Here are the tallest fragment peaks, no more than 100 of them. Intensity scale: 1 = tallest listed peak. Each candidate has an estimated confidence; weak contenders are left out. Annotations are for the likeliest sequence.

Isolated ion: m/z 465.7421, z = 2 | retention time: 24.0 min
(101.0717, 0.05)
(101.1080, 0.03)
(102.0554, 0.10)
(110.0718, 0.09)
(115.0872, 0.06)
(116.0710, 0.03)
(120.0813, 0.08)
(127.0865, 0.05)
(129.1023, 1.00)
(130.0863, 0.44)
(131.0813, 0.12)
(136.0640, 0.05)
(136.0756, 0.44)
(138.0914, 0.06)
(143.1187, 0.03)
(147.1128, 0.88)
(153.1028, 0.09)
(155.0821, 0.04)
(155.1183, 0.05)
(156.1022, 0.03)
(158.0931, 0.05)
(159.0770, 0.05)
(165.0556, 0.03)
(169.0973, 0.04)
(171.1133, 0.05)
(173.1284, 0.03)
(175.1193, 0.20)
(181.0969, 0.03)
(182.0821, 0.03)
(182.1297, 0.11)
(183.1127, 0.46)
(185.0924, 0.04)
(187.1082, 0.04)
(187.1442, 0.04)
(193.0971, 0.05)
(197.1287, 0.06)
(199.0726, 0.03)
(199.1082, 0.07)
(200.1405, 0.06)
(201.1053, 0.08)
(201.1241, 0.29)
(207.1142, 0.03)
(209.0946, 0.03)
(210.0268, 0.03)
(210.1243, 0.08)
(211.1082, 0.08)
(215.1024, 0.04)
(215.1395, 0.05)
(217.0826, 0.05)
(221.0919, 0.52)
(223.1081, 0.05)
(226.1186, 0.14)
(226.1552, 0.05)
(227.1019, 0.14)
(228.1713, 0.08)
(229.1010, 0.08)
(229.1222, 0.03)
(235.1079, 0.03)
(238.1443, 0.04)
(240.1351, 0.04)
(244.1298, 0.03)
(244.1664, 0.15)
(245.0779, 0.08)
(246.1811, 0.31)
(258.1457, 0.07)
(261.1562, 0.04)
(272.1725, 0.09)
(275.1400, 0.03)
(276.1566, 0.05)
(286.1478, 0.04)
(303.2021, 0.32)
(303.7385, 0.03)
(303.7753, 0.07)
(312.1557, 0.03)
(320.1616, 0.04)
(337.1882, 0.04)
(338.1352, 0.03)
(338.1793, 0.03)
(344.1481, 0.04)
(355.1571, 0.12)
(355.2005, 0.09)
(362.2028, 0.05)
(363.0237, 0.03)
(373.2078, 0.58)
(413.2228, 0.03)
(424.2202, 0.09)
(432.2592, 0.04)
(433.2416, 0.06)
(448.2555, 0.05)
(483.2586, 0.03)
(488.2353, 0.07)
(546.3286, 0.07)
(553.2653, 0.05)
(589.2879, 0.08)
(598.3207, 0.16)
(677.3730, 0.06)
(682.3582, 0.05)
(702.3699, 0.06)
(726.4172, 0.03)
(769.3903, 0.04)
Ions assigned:
y1	147.1128
y2	276.1566
y3	373.2078
y4	488.2353
y5	589.2879
y6	702.3699
b2	229.1222
y1-H2O	129.1023
y1-NH3	130.0863
y2-H2O	258.1457
y3-H2O	355.2005
b2-H2O	211.1082
a1	102.0554
a2	201.1241
Imm-K	101.1080
Candidate sequences:
1) EVLTDPEK (99%)
Modifications: none | Elemental formula: C40H67N9O16 | Monoisotopic mass: 929.4706 Da | Precursor mass error: -1.0 ppm | Cleavages seen: 6 of 7 | Measured neutral mass: 929.470 Da | Stretches of unproven order: E1-V2

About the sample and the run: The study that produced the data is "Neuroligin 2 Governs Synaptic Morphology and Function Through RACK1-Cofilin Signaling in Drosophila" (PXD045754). Sample organism: Drosophila melanogaster. Conditions of this sample: extract: affinity pull-down. The sample was digested using trypsin. Spectra from Q Exactive, fragmentation method HCD.